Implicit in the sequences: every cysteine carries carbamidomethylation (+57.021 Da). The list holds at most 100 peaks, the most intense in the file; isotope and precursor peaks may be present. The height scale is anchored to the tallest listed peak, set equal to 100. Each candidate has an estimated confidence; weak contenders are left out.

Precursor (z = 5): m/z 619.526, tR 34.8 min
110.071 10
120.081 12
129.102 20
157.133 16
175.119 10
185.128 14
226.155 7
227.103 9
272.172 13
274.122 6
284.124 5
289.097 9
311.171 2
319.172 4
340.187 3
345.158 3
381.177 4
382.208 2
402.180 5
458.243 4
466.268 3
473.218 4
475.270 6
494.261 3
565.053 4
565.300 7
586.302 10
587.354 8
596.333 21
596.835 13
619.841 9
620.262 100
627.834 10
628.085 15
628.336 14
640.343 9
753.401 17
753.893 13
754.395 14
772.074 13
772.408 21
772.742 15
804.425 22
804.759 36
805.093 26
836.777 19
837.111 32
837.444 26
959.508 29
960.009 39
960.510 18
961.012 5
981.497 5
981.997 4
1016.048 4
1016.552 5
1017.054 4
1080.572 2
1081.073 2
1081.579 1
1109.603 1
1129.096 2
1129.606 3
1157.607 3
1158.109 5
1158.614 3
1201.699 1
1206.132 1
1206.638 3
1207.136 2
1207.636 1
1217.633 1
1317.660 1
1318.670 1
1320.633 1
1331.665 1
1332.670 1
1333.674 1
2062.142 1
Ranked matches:
1. LALCQPPGPELPKWWEPVRHDGELLR - 0.99
Modifications: only the fixed ones; Formula: C142H217N39O37S; Calculated mass: 3092.6018 Da; Bonds covered: 13 of 25; Taxon: Homo sapiens; Observed mass: 3092.594 Da
Labelled peaks: 960.01 -> y15++ 13C, 804.76 -> y20+++ 13C, 837.11 -> y21+++ 13C, 959.51 -> y15++, 837.44 -> y21+++ 13C2, 805.09 -> y20+++ 13C2, 804.43 -> y20+++, 772.41 -> y19+++ 13C, 596.33 -> y10++, 836.78 -> y21+++, 960.51 -> y15++ 13C2, 157.13 -> a2, 772.74 -> y19+++ 13C2, 185.13 -> b2, 754.40 -> y12++ 13C, 596.84 -> y10++ 13C, 772.07 -> y19+++, 753.89 -> y12++, 586.30 -> b5, 175.12 -> y1, 110.07 -> immonium H, 587.35 -> y5, 1016.55 -> y16++ 13C, 284.12 -> internal-GPE, 402.18 -> internal-LCQ, 961.01 -> y15++ 13C3, 1158.11 -> y19++ 13C, 458.24 -> b4, 1016.05 -> y16++, 473.22 -> internal-ALCQ, 381.18 -> internal-PGPE, 1017.05 -> y16++ 13C2, 340.19 -> internal-PEL, 1158.61 -> y19++ 13C2, 494.26 -> internal-PGPEL, 1206.64 -> y20++ 13C, 345.16 -> internal-ALC, 1157.61 -> y19++, 1129.61 -> y18++ 13C, 1081.07 -> y17++ 13C, 1080.57 -> y17++, 1207.14 -> y20++ 13C2, 1129.10 -> y18++, 1081.58 -> y17++ 13C2, 1206.13 -> y20++, 1207.64 -> y20++ 13C3

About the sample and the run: Sample organism: Homo sapiens. The peptides come from proteins digested with trypsin. The experiment used HCD for fragmentation.